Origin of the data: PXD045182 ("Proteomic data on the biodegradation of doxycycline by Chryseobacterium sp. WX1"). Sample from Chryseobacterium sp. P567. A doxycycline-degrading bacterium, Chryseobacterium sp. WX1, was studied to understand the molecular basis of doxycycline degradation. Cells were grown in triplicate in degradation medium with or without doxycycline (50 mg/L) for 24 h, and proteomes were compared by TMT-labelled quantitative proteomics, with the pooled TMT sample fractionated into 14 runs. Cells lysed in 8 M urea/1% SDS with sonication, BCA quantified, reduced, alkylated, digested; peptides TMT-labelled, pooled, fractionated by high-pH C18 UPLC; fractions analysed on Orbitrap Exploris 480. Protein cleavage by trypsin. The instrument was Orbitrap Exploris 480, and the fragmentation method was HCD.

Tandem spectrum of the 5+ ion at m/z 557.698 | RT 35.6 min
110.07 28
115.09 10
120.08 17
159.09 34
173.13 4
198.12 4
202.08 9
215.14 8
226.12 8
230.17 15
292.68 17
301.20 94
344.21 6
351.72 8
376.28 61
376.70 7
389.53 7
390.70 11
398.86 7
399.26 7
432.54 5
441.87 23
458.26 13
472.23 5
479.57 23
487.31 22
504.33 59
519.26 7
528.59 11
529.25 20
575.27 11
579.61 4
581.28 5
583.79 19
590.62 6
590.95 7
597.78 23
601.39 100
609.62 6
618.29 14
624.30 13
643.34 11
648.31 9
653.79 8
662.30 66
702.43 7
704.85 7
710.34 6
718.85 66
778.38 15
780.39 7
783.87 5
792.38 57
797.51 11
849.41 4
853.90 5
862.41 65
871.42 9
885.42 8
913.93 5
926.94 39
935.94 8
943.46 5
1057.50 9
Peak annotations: y1 +K(tmt) (376.28) | y2 +Q (504.33) | y3 +P (601.39) | y3^2 (301.20) | y4 +T (702.43) | y4^2 (351.72) | b1 +(tmt)-N (344.21) | b2 +N (458.26) | b5 +AGG (643.34) | b6 +H (780.39) | b6^2 (390.70) | b7 +Y (943.46) | b7^2 (472.23) | b8 +N (1057.50) | b8^2 (529.25) | b9^2 +H (597.78) | b9^3 (398.86) | b10^2 +E (662.30) | b10^3 (441.87) | b11^2 +L (718.85) | b11^3 (479.57) | b12^2 +F (792.38) | b12^3 (528.59) | b13^2 +W (885.42) | b13^3 (590.62) | b14^2 +T (935.94) | b14^3 (624.30) | y2-NH3 (487.31) | y3-NH3^2 (292.68) | y5-H2O (797.51) | y5-H2O^2 (399.26) | b10-NH3^2 (653.79) | b11-NH3^2 (710.34) | b12-NH3^2 (783.87) | b14-H2O^2 (926.94) | int(PQ-CO) (198.12) | int(LT) (215.14) | int(PQ) (226.12) | immonium H (110.07) | immonium F (120.08) | immonium W (159.09) | whole tag (230.17) | b13^3+i (590.95)
Candidates:
- (tmt)-NNAGGHYNHELFWTVLTPQK(tmt) [almost certain]
Modified residues: a TMT 6/10/11-plex tag on the N-terminus and a TMT 6/10/11-plex tag on K20 | Matched intensity: 81% | From protein: Superoxide dismutase (EU348_12600, A0A411DNS1) | Position in protein: 88-107 | Neutral mass: 2783.454 Da | Order taken from the database: A3-G5, V15-L16